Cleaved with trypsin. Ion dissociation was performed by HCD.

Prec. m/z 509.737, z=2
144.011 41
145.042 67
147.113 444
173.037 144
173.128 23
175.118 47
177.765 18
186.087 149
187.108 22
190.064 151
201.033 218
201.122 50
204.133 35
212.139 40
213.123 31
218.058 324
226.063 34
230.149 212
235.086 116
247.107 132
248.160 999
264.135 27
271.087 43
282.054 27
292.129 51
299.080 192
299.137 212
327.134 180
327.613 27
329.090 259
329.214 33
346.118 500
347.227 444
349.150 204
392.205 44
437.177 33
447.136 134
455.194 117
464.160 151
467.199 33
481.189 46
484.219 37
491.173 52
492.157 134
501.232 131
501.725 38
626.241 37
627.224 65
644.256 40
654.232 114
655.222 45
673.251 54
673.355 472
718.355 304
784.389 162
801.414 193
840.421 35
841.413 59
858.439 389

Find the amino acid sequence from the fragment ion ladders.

The precursor is at m/z 509.737, its charge is 2+, and its neutral mass is 1017.459 Da.

Take water plus a proton (19.018) as the start and read the y series from the C-terminus:
y1 147.113: +128.095 = K
y2 248.160: +101.047 = T
y3 347.227: +99.067 = V
y5 673.355: +326.128 = maybe Y + Y
y6 801.414: +128.059 = Q
y7 858.439: +57.025 = G
The last y ion falls 160.03 short of MH+, which corresponds to C(+57.02)

With a proton (1.007) as the starting point, the b ladder from the N-terminus reads:
b2 218.058: +217.051 = a gap that fits C(+57.02) + G (order open)
b3 346.118: +128.060 = Q

Sequence with mass gaps: C(cam)GQ{326.128}VTK.

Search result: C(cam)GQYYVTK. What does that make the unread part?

The gap of 326.128 is YY, calculated 326.127.
Calculated mass 1017.459 Da; observed 1017.459 Da.

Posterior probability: 0.99
What each peak is:
- y1 +K, 147.113
- y2 +T, 248.160
- y3 +V, 347.227
- y5 +YY, 673.355
- y6 +Q, 801.414
- y7 +G, 858.439
- b2 +C(cam)G, 218.058
- b3 +Q, 346.118
- y2-H2O, 230.149
- y3-H2O, 329.214
- y6-NH3, 784.389
- y6-H2O++, 392.205
- y7-H2O, 840.421
- y7-NH3, 841.413
- b3-NH3, 329.090
- b4-H2O, 491.173
- b4-NH3, 492.157
- b5-H2O, 654.232
- b5-NH3, 655.222
- a2, 190.064
- int. VT-CO, 173.128
- int. GQ, 186.087
- int. VT, 201.122
- int. QY-CO, 264.135
- int. QY, 292.129
- int. YY-CO, 299.137
- int. YY, 327.134
- int. GQY, 349.150
- int. QYY, 455.194